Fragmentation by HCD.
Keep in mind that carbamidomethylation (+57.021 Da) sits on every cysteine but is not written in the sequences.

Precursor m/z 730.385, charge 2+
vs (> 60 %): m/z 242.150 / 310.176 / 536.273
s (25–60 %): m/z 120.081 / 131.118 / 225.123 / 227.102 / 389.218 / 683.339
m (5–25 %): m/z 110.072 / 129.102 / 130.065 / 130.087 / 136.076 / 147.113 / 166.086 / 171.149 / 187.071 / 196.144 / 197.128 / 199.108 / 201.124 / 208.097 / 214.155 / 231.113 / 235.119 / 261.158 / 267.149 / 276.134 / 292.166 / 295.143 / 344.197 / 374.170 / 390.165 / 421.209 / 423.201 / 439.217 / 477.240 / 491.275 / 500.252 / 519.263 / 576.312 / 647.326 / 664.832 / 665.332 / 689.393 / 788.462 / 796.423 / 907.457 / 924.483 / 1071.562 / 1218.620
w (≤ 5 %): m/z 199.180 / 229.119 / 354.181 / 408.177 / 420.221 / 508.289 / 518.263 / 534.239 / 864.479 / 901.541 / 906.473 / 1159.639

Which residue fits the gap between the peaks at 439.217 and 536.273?
A gap of 97.056 fits proline (P), residue mass 97.053.

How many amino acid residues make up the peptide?
11 residues.

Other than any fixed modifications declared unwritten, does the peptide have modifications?
No reportable modification.

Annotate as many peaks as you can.
- imm(F), 120.081
- y1-18, 129.102
- y1-17, 130.087
- imm(Y), 136.076
- y1, 147.113
- internal-PE-28, 199.108
- a2, 214.155
- b2-17, 225.123
- internal-PE, 227.102
- b2, 242.150
- internal-IF, 261.158
- internal-FF-28, 267.149
- internal-QF, 276.134
- y2-18, 292.166
- internal-FF, 295.143
- y2, 310.176
- internal-FPE, 374.170
- b3, 389.218
- internal-PEY, 390.165
- y3-18, 421.209
- internal-QFF, 423.201
- y3, 439.217
- y4-18, 518.263
- b4-17, 519.263
- y4, 536.273
- y10-18^2, 664.832
- y5-18, 665.332
- y5, 683.339
- y6, 796.423
- y9, 1218.620

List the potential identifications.
IQFFQIFPEYK
Confidence: high, 99%